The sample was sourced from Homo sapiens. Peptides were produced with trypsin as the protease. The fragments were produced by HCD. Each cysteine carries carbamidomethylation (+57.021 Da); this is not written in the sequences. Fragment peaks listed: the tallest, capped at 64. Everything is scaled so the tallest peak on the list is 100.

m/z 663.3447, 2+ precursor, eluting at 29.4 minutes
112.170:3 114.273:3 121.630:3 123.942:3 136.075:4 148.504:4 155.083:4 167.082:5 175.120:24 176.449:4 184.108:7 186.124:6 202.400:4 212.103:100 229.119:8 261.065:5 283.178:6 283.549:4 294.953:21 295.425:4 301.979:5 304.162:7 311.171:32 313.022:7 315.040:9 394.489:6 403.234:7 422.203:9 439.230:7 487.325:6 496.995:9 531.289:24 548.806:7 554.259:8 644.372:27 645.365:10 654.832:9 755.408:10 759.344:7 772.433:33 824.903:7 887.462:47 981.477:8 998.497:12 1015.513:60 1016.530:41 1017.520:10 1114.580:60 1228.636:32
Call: PNVQDQLQVER
ID confidence: confident, 99%
PTMs: none | Formula: C55H92N18O20 | Theoretical neutral mass: 1324.6735 Da | Error: +1.0 ppm | Cleavages seen: 10 of 10
Peak annotations: 212.10 [b2] | 1114.58 [y9] | 1015.51 [y8] | 887.46 [y7] | 772.43 [y6] | 1228.64 [y10] | 311.17 [b3] | 644.37 [y5] | 175.12 [y1] | 531.29 [y4] | 998.50 [y8-NH3] | 755.41 [y6-NH3] | 654.83 [precursor-NH3²⁺] | 422.20 [b4-NH3] | 554.26 [b5] | 229.12 [internal VE] | 304.16 [y2] | 184.11 [a2] | 439.23 [b4] | 403.23 [y3] | 283.18 [a3]